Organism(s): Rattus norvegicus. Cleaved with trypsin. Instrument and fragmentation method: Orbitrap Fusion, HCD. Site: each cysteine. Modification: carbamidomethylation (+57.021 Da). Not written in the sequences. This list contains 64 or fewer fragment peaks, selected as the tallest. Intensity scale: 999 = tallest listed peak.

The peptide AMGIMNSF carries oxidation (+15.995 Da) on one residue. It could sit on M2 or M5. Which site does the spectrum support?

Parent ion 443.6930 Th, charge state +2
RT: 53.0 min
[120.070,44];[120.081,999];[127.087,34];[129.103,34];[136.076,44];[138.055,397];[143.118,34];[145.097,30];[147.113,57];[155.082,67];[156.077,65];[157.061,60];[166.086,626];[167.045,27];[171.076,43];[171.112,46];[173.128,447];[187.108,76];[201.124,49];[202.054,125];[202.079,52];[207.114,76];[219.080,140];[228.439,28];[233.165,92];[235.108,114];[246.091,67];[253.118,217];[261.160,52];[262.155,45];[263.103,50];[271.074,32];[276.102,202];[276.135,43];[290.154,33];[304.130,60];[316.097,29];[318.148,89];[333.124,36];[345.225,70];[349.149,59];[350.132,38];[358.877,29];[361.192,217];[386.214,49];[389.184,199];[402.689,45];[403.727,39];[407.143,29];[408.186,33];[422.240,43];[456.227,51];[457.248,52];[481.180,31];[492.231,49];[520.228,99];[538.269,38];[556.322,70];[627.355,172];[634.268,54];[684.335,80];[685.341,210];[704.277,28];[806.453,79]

The position is M2, as in AM(+15.99)GIMNSF. Looking at b2 at 219.080, b3 at 276.102 and b4 at 389.184, the match is with M2, not with M5.

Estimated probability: 0.99
Peak assignments: Imm-F = 120.081, GI-28 internal = 143.118, b2-64 = 155.082, y1 = 166.086, GI internal = 171.112, b2 = 219.080, y2-18 = 235.108, MN internal = 246.091, y2 = 253.118, b3 = 276.102, M(+15.99)GI internal = 318.148, MNS internal = 333.124, y3-18 = 349.149, y3-17 = 350.132, a4 = 361.192, b4 = 389.184, b5-64 = 456.227, y4-17 = 481.180, a5 = 492.231, b5 = 520.228, b6 = 634.268, b7-17 = 704.277